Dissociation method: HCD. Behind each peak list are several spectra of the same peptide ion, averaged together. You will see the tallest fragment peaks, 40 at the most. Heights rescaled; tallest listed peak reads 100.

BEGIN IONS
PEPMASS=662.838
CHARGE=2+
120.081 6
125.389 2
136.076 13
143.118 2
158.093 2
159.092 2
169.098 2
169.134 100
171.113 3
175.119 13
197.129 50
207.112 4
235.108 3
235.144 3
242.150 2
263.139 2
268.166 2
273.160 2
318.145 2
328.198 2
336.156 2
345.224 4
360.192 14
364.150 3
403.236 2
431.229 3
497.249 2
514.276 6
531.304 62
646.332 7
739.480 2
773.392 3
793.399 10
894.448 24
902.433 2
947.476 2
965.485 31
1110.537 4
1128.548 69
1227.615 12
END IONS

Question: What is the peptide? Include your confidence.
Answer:
1) PVYATFDWGIR 99%

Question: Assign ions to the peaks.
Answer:
y1	175.12
y3	345.22
y4	531.30
y5	646.33
y6	793.40
y7	894.45
y8	965.49
y9	1128.55
y10	1227.62
b2	197.13
b3	360.19
b4	431.23
y1-NH3	158.09
y3-NH3	328.20
y8-H2O	947.48
y9-H2O	1110.54
a2	169.13
a4	403.24
int(GI-CO)	143.12
int(GI)	171.11
int(YA-CO)	207.11
int(YA)	235.11
int(VY-CO)	235.14
int(VY)	263.14
int(YAT-H2O)	318.15
int(YAT)	336.16
int(TFD)	364.15
imm. F	120.08
imm. Y	136.08
imm. W	159.09

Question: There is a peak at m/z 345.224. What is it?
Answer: The ion y3 accounts for m/z 345.224: the last 3 residues (GIR), charge 1+.

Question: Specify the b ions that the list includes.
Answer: b2, b3 and b4.

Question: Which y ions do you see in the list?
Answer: y1, y3, y4, y5, y6, y7, y8, y9 and y10.